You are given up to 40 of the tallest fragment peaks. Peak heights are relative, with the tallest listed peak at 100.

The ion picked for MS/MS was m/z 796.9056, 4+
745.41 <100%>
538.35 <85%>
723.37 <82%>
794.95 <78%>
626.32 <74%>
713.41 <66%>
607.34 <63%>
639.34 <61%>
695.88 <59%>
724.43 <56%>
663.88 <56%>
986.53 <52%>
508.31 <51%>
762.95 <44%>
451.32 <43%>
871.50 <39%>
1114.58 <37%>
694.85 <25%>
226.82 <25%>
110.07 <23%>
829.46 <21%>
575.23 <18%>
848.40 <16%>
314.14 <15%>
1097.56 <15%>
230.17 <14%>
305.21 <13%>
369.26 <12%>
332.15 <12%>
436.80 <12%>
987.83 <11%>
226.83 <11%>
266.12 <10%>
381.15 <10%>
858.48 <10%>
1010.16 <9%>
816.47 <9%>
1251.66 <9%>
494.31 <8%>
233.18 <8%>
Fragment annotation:
mz,ion
451.32,y1 +K(+304.21)
538.35,y2 +S
724.43,y3 +W
871.50,y4 +F
986.53,y5 +D
1114.58,y6 +Q
626.32,y7++ +H
694.85,y8++ +H
723.37,y9++ +G
848.40,y11++ +VC(+47.98)
369.26,b1++ +(+304.21)-K(+304.21)
508.31,b3++ +YD
639.34,b5++ +M(+15.99)D
695.88,b6++ +L
745.41,b7++ +V
794.95,b8++ +V
1097.56,y6-NH3
266.12,int HQ
332.15,int GHH
381.15,int HQD
110.07,imm(H)
305.21,cleaved tag
Peptide call: (+304.21)-K(+304.21)YDM(+15.99)DLVVC(+47.98)GHHQDFWSK(+304.21) (0.90)
Formula: C123[13C]21H217N29[15N]6O41S2
Precursor error: -0.2 ppm
Explained intensity: 70%
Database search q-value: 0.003
Measured neutral mass: 3183.593 Da

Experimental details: Enzymatic digestion was performed using trypsin. Data were collected on Orbitrap Fusion Lumos.